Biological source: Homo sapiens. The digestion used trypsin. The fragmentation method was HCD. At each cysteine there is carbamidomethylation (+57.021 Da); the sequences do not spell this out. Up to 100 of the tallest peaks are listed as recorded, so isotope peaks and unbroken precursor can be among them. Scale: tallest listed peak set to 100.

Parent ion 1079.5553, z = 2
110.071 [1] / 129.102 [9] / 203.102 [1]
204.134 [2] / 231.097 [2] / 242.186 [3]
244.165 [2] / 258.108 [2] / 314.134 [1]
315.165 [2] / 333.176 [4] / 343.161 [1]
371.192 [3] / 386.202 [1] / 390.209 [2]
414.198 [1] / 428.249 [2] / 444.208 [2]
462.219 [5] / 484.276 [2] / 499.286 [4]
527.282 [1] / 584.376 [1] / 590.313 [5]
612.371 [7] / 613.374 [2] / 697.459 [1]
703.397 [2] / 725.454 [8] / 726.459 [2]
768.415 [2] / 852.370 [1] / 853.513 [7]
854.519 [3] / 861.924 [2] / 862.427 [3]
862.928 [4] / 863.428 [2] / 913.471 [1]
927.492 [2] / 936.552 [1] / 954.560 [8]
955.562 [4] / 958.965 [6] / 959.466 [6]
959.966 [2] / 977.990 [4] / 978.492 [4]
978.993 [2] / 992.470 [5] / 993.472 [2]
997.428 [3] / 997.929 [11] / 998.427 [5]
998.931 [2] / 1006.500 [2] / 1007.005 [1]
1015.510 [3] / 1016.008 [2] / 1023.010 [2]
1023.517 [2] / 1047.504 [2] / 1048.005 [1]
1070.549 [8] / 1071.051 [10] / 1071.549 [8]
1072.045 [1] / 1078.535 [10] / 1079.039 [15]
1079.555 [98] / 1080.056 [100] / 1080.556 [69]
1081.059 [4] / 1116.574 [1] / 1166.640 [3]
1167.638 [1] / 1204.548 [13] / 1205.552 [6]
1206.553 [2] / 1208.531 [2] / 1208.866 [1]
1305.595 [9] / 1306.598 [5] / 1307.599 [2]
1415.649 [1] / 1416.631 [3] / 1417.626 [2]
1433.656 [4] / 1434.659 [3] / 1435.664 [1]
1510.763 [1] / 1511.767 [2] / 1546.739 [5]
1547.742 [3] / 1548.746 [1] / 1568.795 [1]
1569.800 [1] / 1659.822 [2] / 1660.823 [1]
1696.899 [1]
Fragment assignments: y2 at 204.134, y3 at 333.176, y4 at 462.219, y5 at 590.313, y6 at 703.397, y8 at 992.470, y10 at 1204.548, y11 at 1305.595, y12 at 1433.656, y13 at 1546.739, y14 at 1659.822, y17^2 at 958.965, y18^2 at 1023.010, b2 at 242.186, b4 at 428.249, b5 at 499.286, b6 at 612.371, b7 at 725.454, b8 at 853.513, b9 at 954.560, b11 at 1166.640, b14 at 1568.795, b15 at 1696.899, b16^2 at 913.471, b17^2 at 977.990, b18^2 at 1006.500, y1-H2O at 129.102, y3-H2O at 315.165, y4-H2O at 444.208, y12-H2O at 1415.649, y12-NH3 at 1416.631, b9-H2O at 936.552, a6 at 584.376, a7 at 697.459, p-H2O^2 at 1070.549, p^2 at 1079.555, int(GEA) at 258.108, int(TPD) at 314.134, int(GEAL) at 371.192, int(KGEA) at 386.202, b6 M+1 at 613.374, b7 M+1 at 726.459, b8 M+1 at 854.519, b9 M+1 at 955.562, y17^2 M+1 at 959.466, y17^2 M+2 at 959.966, b17^2 M+1 at 978.492, b17^2 M+2 at 978.993, y8 M+1 at 993.472, b18^2 M+1 at 1007.005, y18^2 M+1 at 1023.517, p-H2O^2 M+1 at 1071.051, p-H2O^2 M+2 at 1071.549, p-H2O^2 M+3 at 1072.045, p^2 M+1 at 1080.056, p^2 M+2 at 1080.556, p^2 M+3 at 1081.059, b11 M+1 at 1167.638, y10 M+1 at 1205.552, y10 M+2 at 1206.553, y11 M+1 at 1306.598, y11 M+2 at 1307.599, y12-NH3 M+1 at 1417.626, y12 M+1 at 1434.659, y12 M+2 at 1435.664, y13 M+1 at 1547.742, y13 M+2 at 1548.746, b14 M+1 at 1569.800, y14 M+1 at 1660.823
Sequence: LKGEALLQTPDCEIKEEGK [very high]
Modifications: only the fixed ones
Mass error: -1.2 ppm
Bond coverage: 15 of 18